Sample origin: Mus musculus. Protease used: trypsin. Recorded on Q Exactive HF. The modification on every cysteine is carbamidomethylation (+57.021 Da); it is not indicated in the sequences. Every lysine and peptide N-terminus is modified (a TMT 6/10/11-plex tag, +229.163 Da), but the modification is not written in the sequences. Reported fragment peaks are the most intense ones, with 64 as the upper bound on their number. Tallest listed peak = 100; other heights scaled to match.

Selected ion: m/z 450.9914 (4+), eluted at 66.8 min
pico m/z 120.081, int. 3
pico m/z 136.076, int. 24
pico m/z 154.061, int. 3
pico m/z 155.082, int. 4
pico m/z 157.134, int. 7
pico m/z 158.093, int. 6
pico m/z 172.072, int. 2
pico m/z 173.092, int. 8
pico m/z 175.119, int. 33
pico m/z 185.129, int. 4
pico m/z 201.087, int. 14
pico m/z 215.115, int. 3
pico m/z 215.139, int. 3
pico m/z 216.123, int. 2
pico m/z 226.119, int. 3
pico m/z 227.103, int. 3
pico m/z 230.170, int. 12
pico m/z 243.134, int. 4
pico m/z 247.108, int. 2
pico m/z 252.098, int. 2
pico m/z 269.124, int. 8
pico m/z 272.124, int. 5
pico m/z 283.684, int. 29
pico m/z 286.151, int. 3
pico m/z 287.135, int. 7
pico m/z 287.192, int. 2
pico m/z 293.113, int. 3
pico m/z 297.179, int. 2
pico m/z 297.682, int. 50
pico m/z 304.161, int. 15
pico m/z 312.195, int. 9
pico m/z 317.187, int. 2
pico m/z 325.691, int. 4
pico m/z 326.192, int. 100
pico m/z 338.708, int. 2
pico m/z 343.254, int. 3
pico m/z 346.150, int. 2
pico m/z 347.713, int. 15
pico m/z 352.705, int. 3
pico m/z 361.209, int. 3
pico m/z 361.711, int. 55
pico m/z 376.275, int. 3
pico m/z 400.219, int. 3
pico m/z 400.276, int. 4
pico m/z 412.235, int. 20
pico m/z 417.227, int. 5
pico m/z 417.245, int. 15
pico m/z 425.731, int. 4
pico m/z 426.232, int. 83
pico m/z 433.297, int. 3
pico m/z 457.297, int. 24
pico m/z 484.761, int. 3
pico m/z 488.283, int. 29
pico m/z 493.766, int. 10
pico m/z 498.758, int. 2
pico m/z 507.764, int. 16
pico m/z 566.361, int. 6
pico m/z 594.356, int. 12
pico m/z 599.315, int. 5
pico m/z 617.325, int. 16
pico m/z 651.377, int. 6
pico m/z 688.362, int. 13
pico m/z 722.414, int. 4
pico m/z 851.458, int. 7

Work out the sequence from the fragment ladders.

Charge 4+ and m/z 450.9914 put the neutral mass of the precursor at 1799.936 Da.

y series | from C-terminus | start H2O + H+ (19.018):
y1 175.119: +156.101 = R
y2 304.161: +129.042 = E
y3 417.245: +113.084 = L/I
y4 488.283: +71.038 = A
y5 617.325: +129.042 = E
y6 688.362: +71.037 = A
Difference between MH+ and the last y ion: 1112.58 = a gap, left open

From the N-terminus, the b series, with one proton (1.007) as its origin:
b1 343.254: +342.247 = L/I with the terminal +229.16
b2 400.276: +57.022 = G
b3 457.297: +57.021 = G
b4 594.356: +137.059 = H
b5 651.377: +57.021 = G
b6 722.414: +71.037 = A
b7 851.458: +129.044 = E

Given the precursor mass, the b ion at 851.458 and the y ion at 688.362 break bonds that are 262.13 apart: a gap that fits V + Y (order open)

Together the steps give LGGHGAE[262.13]AEALER, with each open stretch written as its mass. L stands for leucine or isoleucine, which have the same mass.

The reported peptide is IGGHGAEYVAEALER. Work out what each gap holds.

The gap of 262.13 is YV, calculated 262.132.
Calculated mass 1799.937 Da; observed 1799.936 Da.

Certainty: 0.99
Ion assignments:
136.076,imm(Y)
157.134,int(AL-CO)
158.093,y1-NH3
173.092,int(AE-CO)
175.119,y1
185.129,int(AL)
201.087,int(AE)
215.139,int(LE-CO)
230.170,intact tag
243.134,int(LE)
272.124,int(AEA)
286.151,y2-H2O
287.135,y2-NH3
293.113,int(EY)
297.682,b4++
304.161,y2
317.187,b5-H2O++
326.192,b5++
343.254,b1
352.705,b6-H2O++
361.711,b6++
400.219,y3-NH3
400.276,b2
417.227,b7-H2O++
417.245,y3
426.232,b7++
457.297,b3
488.283,y4
498.758,b8-H2O++
507.764,b8++
566.361,a4
594.356,b4
599.315,y5-H2O
617.325,y5
651.377,b5
688.362,y6
722.414,b6
851.458,b7